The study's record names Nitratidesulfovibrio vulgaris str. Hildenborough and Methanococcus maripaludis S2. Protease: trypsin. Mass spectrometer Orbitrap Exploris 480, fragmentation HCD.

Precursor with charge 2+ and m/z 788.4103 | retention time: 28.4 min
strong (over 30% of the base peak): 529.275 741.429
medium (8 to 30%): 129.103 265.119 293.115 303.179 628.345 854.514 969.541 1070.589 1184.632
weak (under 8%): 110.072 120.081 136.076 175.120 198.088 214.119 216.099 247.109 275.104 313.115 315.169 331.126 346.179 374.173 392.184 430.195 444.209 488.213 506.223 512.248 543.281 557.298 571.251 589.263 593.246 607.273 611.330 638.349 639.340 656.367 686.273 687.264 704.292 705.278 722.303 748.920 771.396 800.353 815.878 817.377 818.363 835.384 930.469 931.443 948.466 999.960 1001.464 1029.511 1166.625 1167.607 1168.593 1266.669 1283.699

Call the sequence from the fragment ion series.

The 2+ precursor ion, m/z 788.4103, has neutral mass 1574.806 Da.

Here is the y series, read from the C-terminus and starting from water plus a proton (19.018):
y1 175.120: +156.102 = R
y2 303.179: +128.059 = Q
y4 529.275: +226.096 = a gap consistent with E + P
y5 628.345: +99.070 = V
y6 741.429: +113.084 = L/I
y7 854.514: +113.085 = L/I
y8 969.541: +115.027 = D
y9 1070.589: +101.048 = T
y10 1184.632: +114.043 = N
y11 1283.699: +99.067 = V
From: last y ion; to: whole peptide (MH+); difference: 292.11 = a gap consistent with E + Y

b series from the N-terminal end, starting value H+ (1.007):
b2 293.115: +292.108 = a gap consistent with E + Y
b3 392.184: +99.069 = V
b4 506.223: +114.039 = N
b5 607.273: +101.050 = T
b6 722.303: +115.030 = D
b7 835.384: +113.081 = L/I
b8 948.466: +113.082 = L/I

Result: <292.108>VNTDLLV<226.096>QR, incomplete where a mass is shown. L stands for leucine or isoleucine, which have the same mass.

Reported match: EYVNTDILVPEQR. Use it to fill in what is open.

The gap of 292.108 is EY, calculated 292.106.
The gap of 226.096 is PE, calculated 226.095.
Whole peptide: calculated 1574.794 Da, measured 1574.806.

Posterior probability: 99%
Annotated peaks: 175.120 = y1; 303.179 = y2; 529.275 = y4; 628.345 = y5; 741.429 = y6; 854.514 = y7; 969.541 = y8; 1070.589 = y9; 1184.632 = y10; 1283.699 = y11; 293.115 = b2; 392.184 = b3; 506.223 = b4; 607.273 = b5; 722.303 = b6; 835.384 = b7; 948.466 = b8; 512.248 = y4-NH3; 1166.625 = y10-H2O; 1167.607 = y10-NH3; 1266.669 = y11-NH3; 275.104 = b2-H2O; 374.173 = b3-H2O; 488.213 = b4-H2O; 589.263 = b5-H2O; 704.292 = b6-H2O; 705.278 = b6-NH3; 817.377 = b7-H2O; 818.363 = b7-NH3; 930.469 = b8-H2O; 931.443 = b8-NH3; 265.119 = a2; 198.088 = internal NT-H2O; 214.119 = internal VN; 216.099 = internal NT; 313.115 = internal NTD-H2O; 315.169 = internal VNT; 331.126 = internal NTD; 430.195 = internal VNTD; 444.209 = internal NTDI; 136.076 = Y immonium